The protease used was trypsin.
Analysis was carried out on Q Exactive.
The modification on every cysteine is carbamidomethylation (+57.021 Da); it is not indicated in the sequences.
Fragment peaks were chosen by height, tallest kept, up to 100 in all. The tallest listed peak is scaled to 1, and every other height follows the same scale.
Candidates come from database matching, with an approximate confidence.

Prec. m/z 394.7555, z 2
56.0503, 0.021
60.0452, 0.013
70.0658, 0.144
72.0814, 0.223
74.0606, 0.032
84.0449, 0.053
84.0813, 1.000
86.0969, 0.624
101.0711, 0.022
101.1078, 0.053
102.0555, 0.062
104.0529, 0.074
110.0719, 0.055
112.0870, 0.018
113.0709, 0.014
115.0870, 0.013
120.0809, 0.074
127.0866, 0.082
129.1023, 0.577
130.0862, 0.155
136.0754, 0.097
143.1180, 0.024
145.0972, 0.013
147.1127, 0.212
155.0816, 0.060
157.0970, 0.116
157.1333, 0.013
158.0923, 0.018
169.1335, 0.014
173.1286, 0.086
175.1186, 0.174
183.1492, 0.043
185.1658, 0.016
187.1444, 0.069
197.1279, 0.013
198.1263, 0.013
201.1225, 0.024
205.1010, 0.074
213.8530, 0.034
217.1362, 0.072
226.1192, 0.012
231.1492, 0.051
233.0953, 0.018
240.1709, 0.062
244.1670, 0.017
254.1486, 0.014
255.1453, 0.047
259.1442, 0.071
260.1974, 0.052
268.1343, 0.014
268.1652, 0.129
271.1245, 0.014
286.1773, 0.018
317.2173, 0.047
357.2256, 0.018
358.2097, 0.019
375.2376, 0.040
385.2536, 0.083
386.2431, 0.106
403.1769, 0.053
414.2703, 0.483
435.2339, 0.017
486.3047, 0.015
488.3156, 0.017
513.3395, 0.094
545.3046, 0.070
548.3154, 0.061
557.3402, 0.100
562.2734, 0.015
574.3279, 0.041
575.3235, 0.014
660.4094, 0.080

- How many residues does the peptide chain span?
  It contains 7 residues.

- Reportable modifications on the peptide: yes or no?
  No, none to report.

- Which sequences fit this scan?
  KFVPGLK (99%)

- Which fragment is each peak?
  70.0658 -> P immonium, 72.0814 -> V immonium, 84.0813 -> K-NH3 immonium, 86.0969 -> L/I immonium, 101.1078 -> a1, 120.0809 -> F immonium, 129.1023 -> y1-H2O, 130.0862 -> y1-NH3, 147.1127 -> y1, 254.1486 -> int(VPG), 259.1442 -> b2-NH3, 260.1974 -> y2, 268.1652 -> int(PGL), 317.2173 -> y3, 357.2256 -> b3-H2O, 358.2097 -> b3-NH3, 375.2376 -> b3, 386.2431 -> prec-NH3++, 414.2703 -> y4, 513.3395 -> y5, 660.4094 -> y6

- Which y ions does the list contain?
  y1, y2, y3, y4, y5 and y6.

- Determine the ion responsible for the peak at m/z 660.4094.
  m/z 660.4094 corresponds to y6, i.e. the last 6 residues (FVPGLK), charge 1+.

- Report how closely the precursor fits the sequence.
  The calculated value is m/z 394.7551, and the resulting error is +1.1 ppm.